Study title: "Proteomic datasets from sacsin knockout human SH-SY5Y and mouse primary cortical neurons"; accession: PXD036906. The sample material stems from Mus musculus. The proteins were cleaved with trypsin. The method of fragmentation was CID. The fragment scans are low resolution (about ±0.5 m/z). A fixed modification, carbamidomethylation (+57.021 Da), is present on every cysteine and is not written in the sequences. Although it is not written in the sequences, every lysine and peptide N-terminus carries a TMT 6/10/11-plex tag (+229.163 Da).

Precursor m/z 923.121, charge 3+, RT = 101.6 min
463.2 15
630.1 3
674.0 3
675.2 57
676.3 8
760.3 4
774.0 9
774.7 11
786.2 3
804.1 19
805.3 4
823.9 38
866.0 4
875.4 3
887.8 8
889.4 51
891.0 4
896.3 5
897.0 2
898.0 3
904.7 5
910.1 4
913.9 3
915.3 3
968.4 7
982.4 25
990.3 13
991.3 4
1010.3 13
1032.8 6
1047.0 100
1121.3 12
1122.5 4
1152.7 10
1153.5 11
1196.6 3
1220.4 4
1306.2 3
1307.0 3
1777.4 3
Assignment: LEREEIMECQVMWEPDSK (90%)
Modified residues: only the fixed ones
Monoisotopic mass: 2766.3433 Da
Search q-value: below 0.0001
Source protein: Acetoacetyl-CoA synthetase (Aacs, Q9D2R0)
Taxon: Mus musculus
Precursor neutral mass: 2766.341 Da
Stretches of unproven order: L1-E8, C9-Q10, P15-D16
Annotated peaks: 463.2 [y(2)]; 630.1 [b(8)++]; 675.2 [y(4)]; 676.3 [y(4) iso1]; 774.7 [b(10)++]; 786.2 [y(5)-H2O]; 804.1 [y(5)]; 805.3 [y(5) iso1]; 823.9 [b(11)++]; 889.4 [b(12)++]; 982.4 [b(13)++ or b(6)-NH3]; 990.3 [y(6)]; 991.3 [y(6) iso1]; 1047.0 [b(14)++]; 1121.3 [y(7)]; 1153.5 [b(16)++]; 1196.6 [b(17)++]; 1220.4 [y(8)]